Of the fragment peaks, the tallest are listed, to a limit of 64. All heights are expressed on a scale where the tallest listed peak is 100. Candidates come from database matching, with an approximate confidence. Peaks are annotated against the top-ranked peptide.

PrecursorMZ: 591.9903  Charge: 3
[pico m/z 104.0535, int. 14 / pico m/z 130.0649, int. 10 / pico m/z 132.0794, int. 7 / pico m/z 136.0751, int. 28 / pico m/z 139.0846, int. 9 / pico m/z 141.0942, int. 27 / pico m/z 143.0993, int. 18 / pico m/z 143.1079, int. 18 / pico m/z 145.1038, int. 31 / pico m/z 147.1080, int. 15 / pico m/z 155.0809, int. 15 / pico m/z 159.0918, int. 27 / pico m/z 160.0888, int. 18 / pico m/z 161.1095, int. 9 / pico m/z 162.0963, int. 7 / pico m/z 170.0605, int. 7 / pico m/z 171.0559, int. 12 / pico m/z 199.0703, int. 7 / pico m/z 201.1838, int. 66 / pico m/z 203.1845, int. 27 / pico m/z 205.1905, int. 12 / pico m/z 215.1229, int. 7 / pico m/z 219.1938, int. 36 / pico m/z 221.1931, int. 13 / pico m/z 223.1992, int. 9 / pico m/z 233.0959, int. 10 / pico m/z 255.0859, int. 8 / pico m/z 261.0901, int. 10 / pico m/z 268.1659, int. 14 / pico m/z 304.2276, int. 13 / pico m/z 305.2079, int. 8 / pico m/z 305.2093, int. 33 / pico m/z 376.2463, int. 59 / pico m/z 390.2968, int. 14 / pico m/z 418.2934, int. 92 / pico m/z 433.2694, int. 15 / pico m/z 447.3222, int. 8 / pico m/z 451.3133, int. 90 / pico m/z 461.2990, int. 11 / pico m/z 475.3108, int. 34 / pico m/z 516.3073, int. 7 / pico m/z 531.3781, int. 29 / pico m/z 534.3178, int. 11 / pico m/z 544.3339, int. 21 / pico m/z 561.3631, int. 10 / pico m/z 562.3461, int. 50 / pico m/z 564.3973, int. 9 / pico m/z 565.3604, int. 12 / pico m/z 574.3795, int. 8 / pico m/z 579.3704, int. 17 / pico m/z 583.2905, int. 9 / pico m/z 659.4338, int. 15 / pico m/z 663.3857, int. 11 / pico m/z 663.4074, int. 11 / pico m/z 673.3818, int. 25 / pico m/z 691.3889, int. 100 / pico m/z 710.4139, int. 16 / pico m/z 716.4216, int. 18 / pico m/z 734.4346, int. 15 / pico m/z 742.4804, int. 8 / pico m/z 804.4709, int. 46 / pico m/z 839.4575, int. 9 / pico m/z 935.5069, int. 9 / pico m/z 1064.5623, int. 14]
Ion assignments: 451.3133 y1 +K(itraq8); 579.3704 y2 +Q; 710.4139 y3 +M; 839.4575 y4 +E; 376.2463 b1 +(itraq8)-A; 475.3108 b2 +V; 562.3461 b3 +S; 691.3889 b4 +E; 804.4709 b5 +I; 935.5069 b6 +M; 1064.5623 b7 +E; 561.3631 y2-H2O; 544.3339 b3-H2O; 673.3818 b4-H2O; 447.3222 a2; 104.0535 immonium M; 305.2093 whole tag
Best hit: (itraq8)-AVSEIMEMQK(itraq8)
P(correct): 99%
Other contenders: none
Elemental formula: C62[13C]14H132N18[15N]2O23S2 | Monoisotopic mass: 1772.9626 Da | From protein: Inhibitor of nuclear factor kappa-B kinase-interacting protein (Ikbip, Q9DBZ1) | Location: 311-320 | Organism: Mus musculus | Neutral mass: 1772.949 Da

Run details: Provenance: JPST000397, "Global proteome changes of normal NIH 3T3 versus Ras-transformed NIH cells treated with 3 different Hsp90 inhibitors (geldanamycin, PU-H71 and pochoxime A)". Sample species: Mus musculus. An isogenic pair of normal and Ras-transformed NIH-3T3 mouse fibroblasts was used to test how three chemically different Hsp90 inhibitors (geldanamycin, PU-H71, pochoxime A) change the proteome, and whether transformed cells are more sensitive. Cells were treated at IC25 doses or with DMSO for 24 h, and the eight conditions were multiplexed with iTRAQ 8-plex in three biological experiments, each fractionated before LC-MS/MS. The sample: material: cultured fibroblast cells; time: 24 h treatment; medium: DMEM with 10% fetal bovine serum; mixed in run: normal NIH-3T3 and Ras-transformed NIH-3T3 cells treated with vehicle (DMSO), geldanamycin, PU-H71 or pochoxime A. The digesting enzyme was trypsin. Note that the instrument was TripleTOF 5600.